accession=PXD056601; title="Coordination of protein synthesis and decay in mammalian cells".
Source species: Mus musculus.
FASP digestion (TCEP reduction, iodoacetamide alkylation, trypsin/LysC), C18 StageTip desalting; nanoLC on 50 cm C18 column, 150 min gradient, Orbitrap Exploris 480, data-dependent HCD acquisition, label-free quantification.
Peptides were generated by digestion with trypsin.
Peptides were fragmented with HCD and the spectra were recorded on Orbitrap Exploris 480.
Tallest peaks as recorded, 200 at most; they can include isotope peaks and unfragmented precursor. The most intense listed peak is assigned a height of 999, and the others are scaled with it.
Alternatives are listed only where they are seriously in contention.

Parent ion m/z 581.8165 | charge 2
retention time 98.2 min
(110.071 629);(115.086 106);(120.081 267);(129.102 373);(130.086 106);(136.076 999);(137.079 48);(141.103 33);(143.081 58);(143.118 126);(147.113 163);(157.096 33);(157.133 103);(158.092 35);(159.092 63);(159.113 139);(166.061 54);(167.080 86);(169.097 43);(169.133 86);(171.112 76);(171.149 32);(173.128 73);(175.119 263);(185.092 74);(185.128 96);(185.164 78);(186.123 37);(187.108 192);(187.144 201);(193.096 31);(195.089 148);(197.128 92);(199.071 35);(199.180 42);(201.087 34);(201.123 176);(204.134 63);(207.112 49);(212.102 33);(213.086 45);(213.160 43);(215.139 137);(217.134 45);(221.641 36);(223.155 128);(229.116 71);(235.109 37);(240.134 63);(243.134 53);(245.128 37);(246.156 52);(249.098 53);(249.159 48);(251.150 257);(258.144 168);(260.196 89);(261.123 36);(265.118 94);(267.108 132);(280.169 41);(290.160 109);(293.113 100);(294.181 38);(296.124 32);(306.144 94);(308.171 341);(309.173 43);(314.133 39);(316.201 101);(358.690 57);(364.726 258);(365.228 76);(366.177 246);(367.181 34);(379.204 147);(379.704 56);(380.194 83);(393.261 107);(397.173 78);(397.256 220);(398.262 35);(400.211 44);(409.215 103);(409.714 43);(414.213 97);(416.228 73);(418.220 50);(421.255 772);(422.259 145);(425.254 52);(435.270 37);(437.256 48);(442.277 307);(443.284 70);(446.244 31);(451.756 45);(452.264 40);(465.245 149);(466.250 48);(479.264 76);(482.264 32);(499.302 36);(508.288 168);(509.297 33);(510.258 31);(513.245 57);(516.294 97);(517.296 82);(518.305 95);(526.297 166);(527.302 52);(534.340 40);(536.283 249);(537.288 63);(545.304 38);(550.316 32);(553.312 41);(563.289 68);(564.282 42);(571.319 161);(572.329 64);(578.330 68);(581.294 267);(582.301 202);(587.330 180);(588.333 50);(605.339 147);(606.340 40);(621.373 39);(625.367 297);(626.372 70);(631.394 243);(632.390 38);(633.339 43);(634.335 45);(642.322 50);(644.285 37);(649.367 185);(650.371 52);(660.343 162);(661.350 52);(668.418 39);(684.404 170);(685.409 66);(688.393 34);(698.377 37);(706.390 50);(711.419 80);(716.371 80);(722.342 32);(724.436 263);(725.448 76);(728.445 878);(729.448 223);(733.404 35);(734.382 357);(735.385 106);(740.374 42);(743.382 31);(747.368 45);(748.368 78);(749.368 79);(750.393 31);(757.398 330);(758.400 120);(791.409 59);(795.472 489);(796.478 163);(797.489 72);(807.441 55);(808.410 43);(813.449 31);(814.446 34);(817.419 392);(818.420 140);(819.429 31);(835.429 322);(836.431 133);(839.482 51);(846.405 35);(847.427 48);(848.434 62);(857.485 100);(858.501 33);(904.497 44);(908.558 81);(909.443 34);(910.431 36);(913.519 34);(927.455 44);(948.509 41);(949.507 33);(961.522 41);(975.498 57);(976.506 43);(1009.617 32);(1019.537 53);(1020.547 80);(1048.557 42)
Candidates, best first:
1. AAYEPPVLFR, firm
PTMs: none
Calculated monoisotopic mass: 1161.6182 Da
Precursor error: +0.2 ppm
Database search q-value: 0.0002
From protein: Biogenesis of lysosome-related organelles complex 1 subunit 4 (Bloc1s4, Q8VED2)
Position in protein: 192-201
Assigned peaks:
* 175.119 = y1
* 435.270 = y3
* 534.340 = y4
* 631.394 = y5
* 316.201 = y5^2
* 728.445 = y6
* 364.726 = y6^2
* 857.485 = y7
* 1020.547 = y8
* 143.081 = b2
* 306.144 = b3
* 158.092 = y1-17
* 711.419 = y6-17
* 839.482 = y7-18
* 115.086 = a2
* 294.181 = internal PPV
* 120.081 = immonium F
* 136.076 = immonium Y
* 137.079 = immonium Y iso1
* 365.228 = y6^2 iso1
* 729.448 = y6 iso1
Probably co-isolated: HGLLPSETIAVVEHIK (3+), giving y1 147.113, b2 195.089, y2 260.196, b3 308.171, y3 397.256, b4 421.255, b5 518.305, y4 526.297, b6 605.339, y5 625.367, y6 724.436, b7 734.382, y7 795.472, b8 835.429, y8 908.558, b9 948.509